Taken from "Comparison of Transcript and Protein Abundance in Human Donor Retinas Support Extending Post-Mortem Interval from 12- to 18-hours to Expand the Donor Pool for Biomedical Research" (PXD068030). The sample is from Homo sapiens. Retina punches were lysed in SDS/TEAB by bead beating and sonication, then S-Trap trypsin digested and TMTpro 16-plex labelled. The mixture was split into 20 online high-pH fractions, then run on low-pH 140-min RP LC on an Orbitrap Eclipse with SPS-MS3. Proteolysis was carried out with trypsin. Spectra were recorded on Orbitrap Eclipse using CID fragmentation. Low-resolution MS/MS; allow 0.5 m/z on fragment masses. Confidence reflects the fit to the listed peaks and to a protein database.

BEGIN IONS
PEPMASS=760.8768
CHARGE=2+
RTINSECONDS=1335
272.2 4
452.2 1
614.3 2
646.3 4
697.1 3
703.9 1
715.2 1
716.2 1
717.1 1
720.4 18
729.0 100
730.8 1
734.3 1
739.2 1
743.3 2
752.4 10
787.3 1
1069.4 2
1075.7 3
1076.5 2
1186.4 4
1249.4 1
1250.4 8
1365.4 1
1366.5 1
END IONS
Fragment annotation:
  1069.4 y12
  452.2 b1
  734.3 b5
Peptide call: (tmtpro)-M(ox)GPGAASGGERPN
Estimated probability: 80%
Also possible: none
Neutral mass: 1519.739 Da